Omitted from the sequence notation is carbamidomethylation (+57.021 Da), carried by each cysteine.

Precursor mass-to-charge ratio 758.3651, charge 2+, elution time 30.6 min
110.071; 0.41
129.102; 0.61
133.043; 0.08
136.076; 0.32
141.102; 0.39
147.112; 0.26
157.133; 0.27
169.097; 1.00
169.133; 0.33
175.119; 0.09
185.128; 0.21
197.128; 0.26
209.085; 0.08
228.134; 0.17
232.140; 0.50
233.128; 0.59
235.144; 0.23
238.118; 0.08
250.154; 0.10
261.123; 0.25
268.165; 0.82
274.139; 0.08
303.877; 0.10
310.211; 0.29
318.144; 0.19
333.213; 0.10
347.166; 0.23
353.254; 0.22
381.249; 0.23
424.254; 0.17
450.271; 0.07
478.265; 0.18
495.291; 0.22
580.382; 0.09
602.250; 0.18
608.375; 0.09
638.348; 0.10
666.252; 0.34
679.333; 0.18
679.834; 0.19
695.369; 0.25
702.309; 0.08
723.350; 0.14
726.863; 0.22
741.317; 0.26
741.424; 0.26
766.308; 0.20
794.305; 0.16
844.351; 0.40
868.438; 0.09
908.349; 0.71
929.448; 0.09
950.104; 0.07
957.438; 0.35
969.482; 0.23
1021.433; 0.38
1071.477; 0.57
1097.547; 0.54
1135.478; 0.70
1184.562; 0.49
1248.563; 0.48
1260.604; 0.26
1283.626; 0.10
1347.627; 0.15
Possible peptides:
1. APVLNLNQGM[Oxidation]DN[Deamidated]GR: 0.99
Modifications: oxidation on M10 and deamidation on N12
Theoretical neutral mass: 1514.7147 Da
Backbone bonds with an ion: 10 of 13
Protein match: Starch-binding domain-containing protein 1 (STBD1, O95210)
Measured neutral mass: 1514.716 Da
Explained peaks: 141.102: a2, 169.097: b2, 175.119: y1, 232.140: y2, 250.154: b3-H2O, 268.165: b3, 310.211: internal-PVL, 347.166: y3, 353.254: a4, 381.249: b4, 424.254: internal-PVLN, 478.265: b5-NH3, 495.291: b5, 580.382: a6, 602.250: y6-CH4SO, 608.375: b6, 666.252: y6, 794.305: y7, 844.351: y8-CH4SO, 908.349: y8, 957.438: y9-CH4SO, 1021.433: y9, 1071.477: y10-CH4SO, 1135.478: y10, 1184.562: y11-CH4SO, 1248.563: y11, 1283.626: y12-CH4SO, 1347.627: y12

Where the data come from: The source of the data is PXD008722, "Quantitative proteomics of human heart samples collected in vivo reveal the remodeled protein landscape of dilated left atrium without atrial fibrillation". Sample source (organism): Homo sapiens. Deep label-free proteomics of cardiac biopsies taken during mitral valve surgery from patients with mitral valve regurgitation and dilated left atrium but no atrial fibrillation, comparing right atrium, left atrium and left ventricle. These runs cover only right atrial biopsies from three individuals, each pre-fractionated into 12 high-pH fractions. Sample details: material: right atrium biopsy; clinical group: mitral valve regurgitation; fraction: 4. The peptides result from digestion with trypsin. The mass spectrometer used was Q Exactive, with HCD as the fragmentation method.